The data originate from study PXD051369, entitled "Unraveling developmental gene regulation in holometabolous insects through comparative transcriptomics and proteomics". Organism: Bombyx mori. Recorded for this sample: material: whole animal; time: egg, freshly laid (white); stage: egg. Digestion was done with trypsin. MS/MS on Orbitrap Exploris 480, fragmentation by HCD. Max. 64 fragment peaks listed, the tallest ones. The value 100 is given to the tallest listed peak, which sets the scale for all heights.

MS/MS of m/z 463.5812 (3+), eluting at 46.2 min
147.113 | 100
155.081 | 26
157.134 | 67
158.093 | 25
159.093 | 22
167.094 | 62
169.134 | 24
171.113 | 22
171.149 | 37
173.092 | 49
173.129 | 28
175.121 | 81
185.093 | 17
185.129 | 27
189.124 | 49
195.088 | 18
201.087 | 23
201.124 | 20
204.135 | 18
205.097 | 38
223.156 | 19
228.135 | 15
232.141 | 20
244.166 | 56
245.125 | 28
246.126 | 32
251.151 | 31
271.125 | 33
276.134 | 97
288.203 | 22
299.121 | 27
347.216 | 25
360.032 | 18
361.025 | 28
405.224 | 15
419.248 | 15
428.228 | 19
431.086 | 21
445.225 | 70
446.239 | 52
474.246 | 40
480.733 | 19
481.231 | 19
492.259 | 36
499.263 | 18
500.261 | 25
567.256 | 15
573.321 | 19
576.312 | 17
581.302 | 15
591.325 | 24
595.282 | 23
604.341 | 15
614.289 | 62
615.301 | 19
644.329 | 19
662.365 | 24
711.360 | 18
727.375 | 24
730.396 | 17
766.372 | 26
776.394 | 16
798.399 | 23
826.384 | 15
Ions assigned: 147.113 y1 +K, 428.228 y3 +SH[Carbamidomethyl], 499.263 y4 +A, 614.289 y5 +D, 727.375 y6 +I, 195.088 b2 +HG, 405.224 b4 +PI, 492.259 b5 +S, 591.325 b6 +V, 662.365 b7 +A, 474.246 b5-H2O, 573.321 b6-H2O, 167.094 a2
Shortlist:
* HGPISVAIDASH[Carbamidomethyl]K, 0.65
* HGPISVAIDASHK[Carbamidomethyl], 0.10
The site of the modification is ambiguous.
Neutral mass: 1387.722 Da